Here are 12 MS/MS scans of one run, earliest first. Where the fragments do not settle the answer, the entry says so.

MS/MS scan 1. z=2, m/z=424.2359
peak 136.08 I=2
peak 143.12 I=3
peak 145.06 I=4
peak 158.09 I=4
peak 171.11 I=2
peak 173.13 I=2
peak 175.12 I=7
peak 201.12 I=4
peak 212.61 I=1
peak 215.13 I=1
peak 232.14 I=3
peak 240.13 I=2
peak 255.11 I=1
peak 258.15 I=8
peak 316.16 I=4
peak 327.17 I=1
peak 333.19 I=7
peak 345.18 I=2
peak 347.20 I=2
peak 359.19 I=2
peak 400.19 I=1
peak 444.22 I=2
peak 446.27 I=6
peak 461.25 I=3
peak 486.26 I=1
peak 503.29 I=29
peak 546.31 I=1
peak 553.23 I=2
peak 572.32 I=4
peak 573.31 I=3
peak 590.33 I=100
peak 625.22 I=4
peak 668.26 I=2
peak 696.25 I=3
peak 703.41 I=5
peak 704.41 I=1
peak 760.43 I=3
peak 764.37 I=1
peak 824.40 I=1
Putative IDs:
#1 SGISGLTGR (prob. 0.99)
Error: +1.6 ppm
Explained intensity: 87%
Backbone bonds with an ion: 8 of 8
Residues whose order the peaks leave open: none
Peak assignments: y1 = 175.12, y2 = 232.14, y3 = 333.19, y4 = 446.27, y5 = 503.29, y6 = 590.33, y7 = 703.41, y8 = 760.43, b2 = 145.06, b3 = 258.15, b4 = 345.18, y1-NH3 = 158.09, y3-NH3 = 316.16, y4-NH3++ = 215.13, y5-NH3 = 486.26, y6-H2O = 572.32, b3-H2O = 240.13, b4-H2O = 327.17, int GI-CO = 143.12, int GI = 171.11, int IS-CO = 173.13, int IS = 201.12, int SGLT = 359.19

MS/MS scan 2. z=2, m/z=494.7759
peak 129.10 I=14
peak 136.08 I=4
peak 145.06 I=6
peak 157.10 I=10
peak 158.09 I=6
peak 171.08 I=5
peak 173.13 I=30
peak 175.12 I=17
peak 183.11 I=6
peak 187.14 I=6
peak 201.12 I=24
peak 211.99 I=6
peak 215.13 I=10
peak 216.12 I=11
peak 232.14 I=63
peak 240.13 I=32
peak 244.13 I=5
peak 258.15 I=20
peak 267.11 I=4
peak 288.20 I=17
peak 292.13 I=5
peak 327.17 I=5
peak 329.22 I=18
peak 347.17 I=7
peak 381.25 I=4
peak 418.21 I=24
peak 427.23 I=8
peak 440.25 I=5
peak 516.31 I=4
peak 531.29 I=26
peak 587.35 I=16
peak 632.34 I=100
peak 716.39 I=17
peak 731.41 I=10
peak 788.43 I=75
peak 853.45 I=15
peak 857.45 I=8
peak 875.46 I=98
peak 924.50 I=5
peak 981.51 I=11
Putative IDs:
#1 ISGVTLADGR (prob. 0.99)
Error: +2.4 ppm
Explained intensity: 77%
Backbone bonds with an ion: 9 of 9
Residues whose order the peaks leave open: none
Peak assignments: y1 = 175.12, y2 = 232.14, y3 = 347.17, y4 = 418.21, y5 = 531.29, y6 = 632.34, y7 = 731.41, y8 = 788.43, y9 = 875.46, b2 = 201.12, b3 = 258.15, y1-NH3 = 158.09, y9-H2O = 857.45, b2-H2O = 183.11, b3-H2O = 240.13, b5-H2O = 440.25, a2 = 173.13, int GV-CO = 129.10, int SG = 145.06, int GV = 157.10, int SGV = 244.13

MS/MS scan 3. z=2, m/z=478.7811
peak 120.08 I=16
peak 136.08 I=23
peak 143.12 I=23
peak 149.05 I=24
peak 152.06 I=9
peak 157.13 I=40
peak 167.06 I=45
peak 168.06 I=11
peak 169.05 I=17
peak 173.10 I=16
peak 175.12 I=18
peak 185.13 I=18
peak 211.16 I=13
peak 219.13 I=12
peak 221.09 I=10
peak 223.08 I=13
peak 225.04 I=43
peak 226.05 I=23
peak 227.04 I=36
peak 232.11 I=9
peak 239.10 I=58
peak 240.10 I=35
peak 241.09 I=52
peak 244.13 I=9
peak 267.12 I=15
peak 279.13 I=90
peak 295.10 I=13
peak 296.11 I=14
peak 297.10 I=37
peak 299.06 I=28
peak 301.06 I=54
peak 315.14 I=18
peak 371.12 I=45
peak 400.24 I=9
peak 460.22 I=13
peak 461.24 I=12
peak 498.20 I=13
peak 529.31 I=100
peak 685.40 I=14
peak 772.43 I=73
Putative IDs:
#1 ALSGVPGVTR (prob. 0.90)
Error: +2.7 ppm
Explained intensity: 24%
Backbone bonds with an ion: 4 of 9
Residues whose order the peaks leave open: A1-L2, G4-V5, P6-T9
Peak assignments: y1 = 175.12, y5 = 529.31, y7 = 685.40, y8 = 772.43, b2 = 185.13, a2 = 157.13, int SGV = 244.13

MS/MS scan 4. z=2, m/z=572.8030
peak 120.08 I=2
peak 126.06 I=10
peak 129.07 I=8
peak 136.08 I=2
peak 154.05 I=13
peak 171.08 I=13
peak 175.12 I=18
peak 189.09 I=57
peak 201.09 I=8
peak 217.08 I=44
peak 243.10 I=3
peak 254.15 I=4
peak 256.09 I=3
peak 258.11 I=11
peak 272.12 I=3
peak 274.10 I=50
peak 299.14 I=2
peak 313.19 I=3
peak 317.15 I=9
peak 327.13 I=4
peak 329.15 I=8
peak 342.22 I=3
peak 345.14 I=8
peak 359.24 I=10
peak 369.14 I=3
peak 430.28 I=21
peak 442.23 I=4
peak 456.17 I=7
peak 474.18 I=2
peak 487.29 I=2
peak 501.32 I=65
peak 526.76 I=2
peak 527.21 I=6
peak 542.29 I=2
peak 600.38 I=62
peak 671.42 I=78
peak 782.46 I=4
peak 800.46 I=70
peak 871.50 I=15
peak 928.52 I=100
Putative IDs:
#1 SEGAEAVAAAIR (prob. 0.99)
Error: +2.7 ppm
Explained intensity: 91%
Backbone bonds with an ion: 9 of 11
Residues whose order the peaks leave open: S1-E2, A10-I11
Peak assignments: y1 = 175.12, y3 = 359.24, y4 = 430.28, y5 = 501.32, y6 = 600.38, y7 = 671.42, y8 = 800.46, y9 = 871.50, y10 = 928.52, b2 = 217.08, b3 = 274.10, b4 = 345.14, b5 = 474.18, y3-NH3 = 342.22, b3-H2O = 256.09, b4-H2O = 327.13, b5-H2O = 456.17, b6-H2O = 527.21, a2 = 189.09, a4 = 317.15, int GA = 129.07, int AE = 201.09, int EGA = 258.11, int AEA = 272.12, int AVAA = 313.19, int GAEA = 329.15

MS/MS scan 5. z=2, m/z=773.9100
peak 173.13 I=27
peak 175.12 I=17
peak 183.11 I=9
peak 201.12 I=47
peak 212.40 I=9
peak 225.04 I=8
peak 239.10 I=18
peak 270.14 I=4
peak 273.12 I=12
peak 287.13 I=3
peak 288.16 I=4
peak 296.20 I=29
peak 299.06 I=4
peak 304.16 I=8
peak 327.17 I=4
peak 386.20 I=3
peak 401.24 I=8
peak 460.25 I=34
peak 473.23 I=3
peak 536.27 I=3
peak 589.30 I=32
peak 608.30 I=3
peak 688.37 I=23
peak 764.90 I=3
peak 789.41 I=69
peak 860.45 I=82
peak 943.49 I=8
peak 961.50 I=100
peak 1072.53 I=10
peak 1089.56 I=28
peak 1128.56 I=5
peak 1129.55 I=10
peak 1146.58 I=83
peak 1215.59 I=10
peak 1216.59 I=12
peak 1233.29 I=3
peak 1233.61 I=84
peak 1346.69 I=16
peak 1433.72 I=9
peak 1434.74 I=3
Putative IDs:
#1 ISLSGQTATVEGVER (prob. 0.99)
Error: +3.6 ppm
Explained intensity: 94%
Backbone bonds with an ion: 13 of 14
Residues whose order the peaks leave open: G12-V13
Peak assignments: y1 = 175.12, y2 = 304.16, y4 = 460.25, y5 = 589.30, y6 = 688.37, y7 = 789.41, y8 = 860.45, y9 = 961.50, y10 = 1089.56, y11 = 1146.58, y12 = 1233.61, y13 = 1346.69, y14 = 1433.72, b2 = 201.12, b4 = 401.24, y2-NH3 = 287.13, y3-NH3 = 386.20, y9-H2O = 943.49, y10-NH3 = 1072.53, y10-H2O++ = 536.27, y11-H2O = 1128.56, y11-NH3 = 1129.55, y12-H2O = 1215.59, y12-NH3 = 1216.59, y12-H2O++ = 608.30, b2-H2O = 183.11, b3-H2O = 296.20, a2 = 173.13, prec-H2O++ = 764.90, int SLS-H2O = 270.14, int SGQ = 273.12, int SLS = 288.16

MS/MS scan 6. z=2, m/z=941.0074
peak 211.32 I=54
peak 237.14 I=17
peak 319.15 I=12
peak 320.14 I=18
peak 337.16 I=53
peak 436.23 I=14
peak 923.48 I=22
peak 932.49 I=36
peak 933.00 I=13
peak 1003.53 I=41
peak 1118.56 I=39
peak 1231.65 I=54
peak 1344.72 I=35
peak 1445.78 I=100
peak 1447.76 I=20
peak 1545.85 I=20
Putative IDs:
#1 QAHVTILDINGSMLGVGR (prob. 0.90)
Error: +3.4 ppm
Explained intensity: 77%
Backbone bonds with an ion: 6 of 17
Residues whose order the peaks leave open: Q1-H3, I9-R18
Peak assignments: y10 = 1003.53, y11 = 1118.56, y12 = 1231.65, y13 = 1344.72, y14 = 1445.78, b3 = 337.16, b4 = 436.23, b3-H2O = 319.15, b3-NH3 = 320.14, prec-NH3++ = 932.49, int HV = 237.14

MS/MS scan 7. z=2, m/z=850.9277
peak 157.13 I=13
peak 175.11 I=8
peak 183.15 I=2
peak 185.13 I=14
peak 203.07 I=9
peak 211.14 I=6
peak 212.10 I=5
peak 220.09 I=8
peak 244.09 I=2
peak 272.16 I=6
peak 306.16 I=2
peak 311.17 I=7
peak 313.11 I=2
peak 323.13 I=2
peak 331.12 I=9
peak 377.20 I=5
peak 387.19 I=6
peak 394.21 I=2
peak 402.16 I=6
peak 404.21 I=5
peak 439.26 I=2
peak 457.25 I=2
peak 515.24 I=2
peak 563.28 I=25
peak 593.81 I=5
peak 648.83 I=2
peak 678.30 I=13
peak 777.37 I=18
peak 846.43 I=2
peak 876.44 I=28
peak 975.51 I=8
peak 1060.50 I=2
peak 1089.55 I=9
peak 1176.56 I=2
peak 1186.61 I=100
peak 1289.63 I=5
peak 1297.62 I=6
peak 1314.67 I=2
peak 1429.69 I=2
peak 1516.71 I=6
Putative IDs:
#1 ALSDQPNVVVDWAMR (prob. 0.99)
Error: +3.3 ppm
Explained intensity: 82%
Backbone bonds with an ion: 12 of 14
Residues whose order the peaks leave open: A1-L2, M14-R15
Peak assignments: y2 = 306.16, y3 = 377.20, y4 = 563.28, y5 = 678.30, y6 = 777.37, y7 = 876.44, y8 = 975.51, y9 = 1089.55, y10 = 1186.61, y10++ = 593.81, y11 = 1314.67, y12 = 1429.69, b2 = 185.13, b3 = 272.16, b4 = 387.19, b5 = 515.24, y11-H2O++ = 648.83, a2 = 157.13, int SD = 203.07, int PN = 212.10, int DQ = 244.09, int PNV = 311.17, int SDQ-H2O = 313.11, int SDQ = 331.12

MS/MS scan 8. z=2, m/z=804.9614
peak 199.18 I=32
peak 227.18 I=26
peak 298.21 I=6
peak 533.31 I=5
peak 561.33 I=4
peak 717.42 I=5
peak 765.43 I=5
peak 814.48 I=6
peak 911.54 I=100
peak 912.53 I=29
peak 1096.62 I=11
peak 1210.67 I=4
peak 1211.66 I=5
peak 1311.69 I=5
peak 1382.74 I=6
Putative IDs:
#1 IIATNGQPPLASLWK (prob. 0.99)
Error: +2.9 ppm
Explained intensity: 82%
Backbone bonds with an ion: 8 of 14
Residues whose order the peaks leave open: G6-Q7, L10-A11, S12-K15
Peak assignments: y4 = 533.31, y6 = 717.42, y7 = 814.48, y8 = 911.54, y10 = 1096.62, y11 = 1210.67, y12 = 1311.69, y13 = 1382.74, b2 = 227.18, b3 = 298.21, a2 = 199.18

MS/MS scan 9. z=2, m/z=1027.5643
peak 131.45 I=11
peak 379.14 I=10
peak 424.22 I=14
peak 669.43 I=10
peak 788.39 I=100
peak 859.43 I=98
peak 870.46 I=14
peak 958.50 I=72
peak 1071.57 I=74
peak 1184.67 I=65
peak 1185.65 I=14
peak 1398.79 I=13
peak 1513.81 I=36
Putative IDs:
#1 ELAGAVDTLILVAPGGAETTR (prob. 0.90)
Error: +4.1 ppm
Explained intensity: 91%
Backbone bonds with an ion: 7 of 20
Residues whose order the peaks leave open: E1-V6, T8-L9, P14-R21
Peak assignments: y8 = 788.39, y9 = 859.43, y10 = 958.50, y11 = 1071.57, y12 = 1184.67, y14 = 1398.79, y15 = 1513.81, b9 = 870.46, b5-H2O = 424.22

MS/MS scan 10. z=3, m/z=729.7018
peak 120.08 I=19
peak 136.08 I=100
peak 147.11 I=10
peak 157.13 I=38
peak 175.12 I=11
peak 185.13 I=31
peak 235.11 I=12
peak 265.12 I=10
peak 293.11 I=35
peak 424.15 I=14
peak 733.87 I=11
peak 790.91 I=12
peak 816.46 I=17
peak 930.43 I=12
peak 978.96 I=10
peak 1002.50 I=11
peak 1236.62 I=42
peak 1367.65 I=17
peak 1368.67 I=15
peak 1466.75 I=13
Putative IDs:
#1 IAYEMIVMSFADGDREVLK (prob. 0.90)
Error: +3.8 ppm
Explained intensity: 81%
Backbone bonds with an ion: 6 of 18
Residues whose order the peaks leave open: I1-A2, Y3-I6, S9-D12, G13-L18
Peak assignments: y1 = 147.11, y7 = 816.46, y11 = 1236.62, y12 = 1367.65, y13 = 1466.75, y13++ = 733.87, b2 = 185.13, a2 = 157.13, int AY = 235.11, int YE = 293.11, int YEM = 424.15, Imm-F = 120.08, Imm-Y = 136.08

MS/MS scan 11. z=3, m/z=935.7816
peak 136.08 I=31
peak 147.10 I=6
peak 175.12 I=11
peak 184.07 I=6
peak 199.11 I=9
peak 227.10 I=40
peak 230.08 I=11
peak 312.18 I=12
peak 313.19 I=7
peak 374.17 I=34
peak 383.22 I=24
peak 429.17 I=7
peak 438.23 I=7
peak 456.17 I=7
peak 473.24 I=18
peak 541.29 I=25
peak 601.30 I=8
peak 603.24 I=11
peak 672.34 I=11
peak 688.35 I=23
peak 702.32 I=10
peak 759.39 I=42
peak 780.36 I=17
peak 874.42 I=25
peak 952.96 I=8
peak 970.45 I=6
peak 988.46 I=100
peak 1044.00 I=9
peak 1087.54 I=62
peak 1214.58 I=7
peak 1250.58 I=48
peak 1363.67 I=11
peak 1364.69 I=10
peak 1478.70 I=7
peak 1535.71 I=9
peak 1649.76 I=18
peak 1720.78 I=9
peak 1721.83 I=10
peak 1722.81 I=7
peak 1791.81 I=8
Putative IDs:
#1 NDPEFVQALAANGDLYVNDAFSAAHR (prob. 0.99)
Error: +2.7 ppm
Explained intensity: 89%
Backbone bonds with an ion: 21 of 25
Residues whose order the peaks leave open: N1-D2, P3-E4, Q7-A8, S22-A23
Peak assignments: y1 = 175.12, y2 = 312.18, y3 = 383.22, y5 = 541.29, y6 = 688.35, y7 = 759.39, y8 = 874.42, y9 = 988.46, y10 = 1087.54, y11 = 1250.58, y12 = 1363.67, y13 = 1478.70, y14 = 1535.71, y15 = 1649.76, y16 = 1720.78, y17 = 1791.81, y18++ = 952.96, b2 = 230.08, b4 = 456.17, b5 = 603.24, b6 = 702.32, y9-H2O = 970.45, y20-NH3++ = 1044.00, int PE-CO = 199.11, int PE = 227.10, int QAL = 313.19, int PEF = 374.17, int PEFV = 473.24, int PEFVQ = 601.30, int PEFVQA = 672.34, Imm-Y = 136.08

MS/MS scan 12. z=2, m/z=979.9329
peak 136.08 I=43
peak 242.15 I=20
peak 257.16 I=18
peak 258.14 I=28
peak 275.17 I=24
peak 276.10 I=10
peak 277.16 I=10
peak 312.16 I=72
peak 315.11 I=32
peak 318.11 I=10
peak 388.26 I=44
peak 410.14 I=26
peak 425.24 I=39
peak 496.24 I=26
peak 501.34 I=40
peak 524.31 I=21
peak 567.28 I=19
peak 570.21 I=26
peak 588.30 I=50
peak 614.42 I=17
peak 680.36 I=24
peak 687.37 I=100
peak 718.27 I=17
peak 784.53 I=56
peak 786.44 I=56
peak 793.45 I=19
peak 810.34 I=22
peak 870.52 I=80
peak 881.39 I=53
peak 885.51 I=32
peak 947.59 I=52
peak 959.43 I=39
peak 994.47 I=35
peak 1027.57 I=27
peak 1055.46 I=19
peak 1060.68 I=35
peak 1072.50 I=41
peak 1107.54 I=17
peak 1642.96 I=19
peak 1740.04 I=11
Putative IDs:
#1 QEEEAMLQLYMDALGMS (prob. 0.60)
Peak assignments: b6 = 718.27, b8 = 959.43, b9 = 1072.50, y3-H2O = 276.10, b5-NH3 = 570.21, b9-NH3 = 1055.46, Imm-Y = 136.08

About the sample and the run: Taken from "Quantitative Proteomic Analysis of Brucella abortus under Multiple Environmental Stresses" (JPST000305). This one is from Brucella abortus. Brucella abortus was exposed for 3 h to seven single stresses (serum, nutrient starvation, acid/heat/salt/osmotic, peroxide/nitric oxide, oxygen deficiency, iron limitation, polymyxin B) and a combined multi-stress, then compared with a control grown in tryptic soy broth. Label-free proteomics quantified the proteome changes, with two biological and two technical replicates per condition. Cells were washed, sonicated in lysis buffer, then proteins were reduced, alkylated and trypsin-digested in solution. Nano-LC C18, 195 min gradient, Q Exactive HF, data-dependent top-15 HCD, label-free quantification with Proteome Discoverer/SEQUEST. The sample: strain: 104-M; material: cells. Protease for the digest: trypsin.